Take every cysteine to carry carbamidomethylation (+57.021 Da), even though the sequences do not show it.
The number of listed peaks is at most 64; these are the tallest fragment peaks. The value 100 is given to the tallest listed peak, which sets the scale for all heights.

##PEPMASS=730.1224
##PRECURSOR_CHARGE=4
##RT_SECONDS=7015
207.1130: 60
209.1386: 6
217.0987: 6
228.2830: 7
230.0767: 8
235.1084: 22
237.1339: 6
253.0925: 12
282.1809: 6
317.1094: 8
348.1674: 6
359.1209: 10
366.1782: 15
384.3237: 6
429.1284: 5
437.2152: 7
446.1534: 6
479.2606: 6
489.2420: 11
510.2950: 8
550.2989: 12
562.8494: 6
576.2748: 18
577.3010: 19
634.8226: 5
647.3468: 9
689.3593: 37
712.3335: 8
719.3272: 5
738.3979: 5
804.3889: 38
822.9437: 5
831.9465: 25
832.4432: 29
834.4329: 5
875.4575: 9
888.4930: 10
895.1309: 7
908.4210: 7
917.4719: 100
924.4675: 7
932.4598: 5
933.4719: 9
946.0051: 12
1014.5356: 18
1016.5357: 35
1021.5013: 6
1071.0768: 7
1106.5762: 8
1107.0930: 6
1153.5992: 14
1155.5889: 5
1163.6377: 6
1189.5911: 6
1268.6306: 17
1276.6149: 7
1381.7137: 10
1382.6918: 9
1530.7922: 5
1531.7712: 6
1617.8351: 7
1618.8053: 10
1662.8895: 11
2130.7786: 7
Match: FSNDEIALHDLPAIIDHVLDISGQER
Reliability: almost certain, 99%
Other possibilities: none
Mods: none
Intensity explained: 76%
Organism: Bombyx mori
Observed mass: 2916.460 Da
Peak annotations: 207.1130 -> a2; 209.1386 -> internal-HV-28; 217.0987 -> b2-18; 230.0767 -> internal-ND; 235.1084 -> b2; 237.1339 -> internal-HV; 253.0925 -> internal-HD; 282.1809 -> internal-LPA; 317.1094 -> internal-SND; 359.1209 -> internal-NDE; 366.1782 -> internal-LHD; 437.2152 -> internal-ALHD; 446.1534 -> internal-SNDE; 479.2606 -> internal-LHDL; 489.2420 -> y4; 510.2950 -> internal-PAIID; 576.2748 -> y5; 577.3010 -> y10(2+); 634.8226 -> y11(2+); 689.3593 -> y6; 804.3889 -> y7; 822.9437 -> y15-18(2+); 831.9465 -> y15(2+); 832.4432 -> y15(2+) isotope; 888.4930 -> y16(2+); 895.1309 -> y24(3+); 917.4719 -> y8; 946.0051 -> y17(2+); 1014.5356 -> y18(2+); 1016.5357 -> y9; 1071.0768 -> y19(2+); 1153.5992 -> y10; 1268.6306 -> y11; 1381.7137 -> y12; 1662.8895 -> y15

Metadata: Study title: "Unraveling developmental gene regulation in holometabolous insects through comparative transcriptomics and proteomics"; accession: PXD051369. Organism of origin: Bombyx mori. Sample details: material: whole animal; time: egg, freshly laid (white); stage: egg. Digestion protease: trypsin. Mass spectrometer: Orbitrap Exploris 480. Fragmentation method: HCD.